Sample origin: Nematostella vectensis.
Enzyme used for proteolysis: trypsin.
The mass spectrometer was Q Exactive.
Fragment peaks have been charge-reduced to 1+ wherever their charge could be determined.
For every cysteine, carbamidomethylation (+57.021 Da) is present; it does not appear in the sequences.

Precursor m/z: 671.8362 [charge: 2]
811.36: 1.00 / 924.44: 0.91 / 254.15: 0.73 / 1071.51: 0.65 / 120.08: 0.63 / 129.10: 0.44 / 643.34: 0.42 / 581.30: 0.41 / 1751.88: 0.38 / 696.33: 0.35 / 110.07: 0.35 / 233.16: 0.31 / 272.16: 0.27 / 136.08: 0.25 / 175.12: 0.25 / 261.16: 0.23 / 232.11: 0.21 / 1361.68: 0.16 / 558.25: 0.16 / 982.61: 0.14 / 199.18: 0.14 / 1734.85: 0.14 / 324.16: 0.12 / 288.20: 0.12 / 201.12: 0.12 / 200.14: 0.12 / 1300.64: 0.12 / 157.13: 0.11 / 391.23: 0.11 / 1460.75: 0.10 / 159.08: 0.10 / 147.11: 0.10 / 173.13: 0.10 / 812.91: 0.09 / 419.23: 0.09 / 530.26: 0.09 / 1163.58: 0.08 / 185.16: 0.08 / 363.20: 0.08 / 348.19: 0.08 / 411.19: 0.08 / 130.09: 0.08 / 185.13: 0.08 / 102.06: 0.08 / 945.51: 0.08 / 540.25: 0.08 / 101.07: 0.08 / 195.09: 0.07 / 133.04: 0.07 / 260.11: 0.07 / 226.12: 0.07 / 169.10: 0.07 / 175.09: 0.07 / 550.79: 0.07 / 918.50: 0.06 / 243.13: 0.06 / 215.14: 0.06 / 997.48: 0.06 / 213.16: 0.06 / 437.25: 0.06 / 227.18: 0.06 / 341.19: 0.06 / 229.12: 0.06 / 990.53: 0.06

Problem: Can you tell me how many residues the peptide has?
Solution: Residues: 12.

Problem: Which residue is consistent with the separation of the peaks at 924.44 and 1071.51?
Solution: Subtraction gives 147.07, which matches the residue mass of phenylalanine (F) (147.07).

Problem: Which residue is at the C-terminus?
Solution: Arginine, written R.

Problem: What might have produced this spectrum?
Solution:
- ASLFLDDGSVYR (prob. 0.99)

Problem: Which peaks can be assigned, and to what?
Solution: {"811.36": "y7", "924.44": "y8", "254.15": "b3-18", "1071.51": "y9", "120.08": "F immonium", "581.30": "y5", "696.33": "y6", "233.16": "int(LF-28)", "272.16": "b3", "136.08": "Y immonium", "175.12": "y1", "261.16": "int(LF)", "201.12": "int(SL)", "391.23": "a4", "159.08": "b2", "173.13": "int(SL-28)", "419.23": "b4", "348.19": "int(SLF)", "437.25": "y3", "229.12": "int(LD)"}

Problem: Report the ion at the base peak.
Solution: The peak at m/z 811.36 comes from y7, that is, the last 7 residues (DDGSVYR), charge 1+.